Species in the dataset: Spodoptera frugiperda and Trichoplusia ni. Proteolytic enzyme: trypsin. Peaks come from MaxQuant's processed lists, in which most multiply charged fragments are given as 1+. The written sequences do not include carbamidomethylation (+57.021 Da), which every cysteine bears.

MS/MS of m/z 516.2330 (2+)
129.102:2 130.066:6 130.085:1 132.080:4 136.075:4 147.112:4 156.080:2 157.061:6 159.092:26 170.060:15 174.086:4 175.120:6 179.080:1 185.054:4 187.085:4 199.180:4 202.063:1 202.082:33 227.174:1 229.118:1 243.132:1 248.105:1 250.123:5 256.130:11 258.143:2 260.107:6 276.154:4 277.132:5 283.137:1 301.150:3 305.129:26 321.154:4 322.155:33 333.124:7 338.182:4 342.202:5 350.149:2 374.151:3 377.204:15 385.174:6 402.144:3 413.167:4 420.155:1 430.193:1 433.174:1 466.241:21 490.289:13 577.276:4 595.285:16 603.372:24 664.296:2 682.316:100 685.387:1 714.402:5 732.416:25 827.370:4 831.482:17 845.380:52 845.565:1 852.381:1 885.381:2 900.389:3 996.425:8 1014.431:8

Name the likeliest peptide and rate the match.
WYSEGAYR, 99%

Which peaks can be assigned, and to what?
136.08 (imm Y) | 159.09 (imm W) | 175.12 (y1+) | 321.15 (y2-NH3+) | 322.16 (a2+) | 338.18 (y2+) | 350.15 (b2+) | 466.24 (y4+) | 577.28 (y5-H2O+) | 595.29 (y5+) | 682.32 (y6+) | 827.37 (y7-H2O+) | 845.38 (y7+)

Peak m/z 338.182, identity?
The annotation at m/z 338.182 is y2+, which stands for the last 2 residues (YR), charge 1+.

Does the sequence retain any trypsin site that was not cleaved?
No, none.

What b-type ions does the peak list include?
b2.